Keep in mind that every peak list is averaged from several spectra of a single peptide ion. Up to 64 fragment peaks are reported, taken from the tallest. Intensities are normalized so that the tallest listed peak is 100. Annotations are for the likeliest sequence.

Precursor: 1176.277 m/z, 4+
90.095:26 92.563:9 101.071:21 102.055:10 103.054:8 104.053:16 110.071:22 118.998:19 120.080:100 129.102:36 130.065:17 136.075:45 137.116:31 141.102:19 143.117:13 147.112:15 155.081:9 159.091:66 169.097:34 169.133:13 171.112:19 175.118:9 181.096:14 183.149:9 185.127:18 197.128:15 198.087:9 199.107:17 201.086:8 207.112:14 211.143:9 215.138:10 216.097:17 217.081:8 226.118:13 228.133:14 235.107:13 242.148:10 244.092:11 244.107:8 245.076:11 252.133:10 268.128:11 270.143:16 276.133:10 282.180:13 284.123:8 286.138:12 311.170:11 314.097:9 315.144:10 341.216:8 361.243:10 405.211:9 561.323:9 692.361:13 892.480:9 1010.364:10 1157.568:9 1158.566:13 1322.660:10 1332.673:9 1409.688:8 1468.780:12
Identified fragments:
a2	101.071
immonium E	102.055
immonium M	104.053
immonium H	110.071
immonium F	120.080
y1-H2O	129.102
immonium Y	136.075
y1	147.112
immonium W	159.091
internal PTS-H2O	268.128
internal PTS	286.138
b3	315.144
y3	361.243
y5	561.323
y6	692.361
y8	892.480
y12	1322.660
y13	1409.688
Putative peptide: AGWC(+57.02)ADYN(+0.98)EPTSFLNTMLSNSSMNTAHYKSPAFDSIMAETLK
Assignment confidence: 0.15
Runners-up: AGWC(+57.02)ADYNEPTSFLN(+0.98)TMLSNSSMNTAHYKSPAFDSIMAETLK (prob. 0.15); AGWC(+57.02)ADYNEPTSFLNTMLSN(+0.98)SSMNTAHYKSPAFDSIMAETLK (prob. 0.15); AGWC(+57.02)ADYNEPTSFLNTMLSNSSMN(+0.98)TAHYKSPAFDSIMAETLK (prob. 0.15); another sequence or form (prob. 0.40)
Same sequence; the site is what is uncertain.

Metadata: The sample under study is from Escherichia coli. Acquired with HCD fragmentation.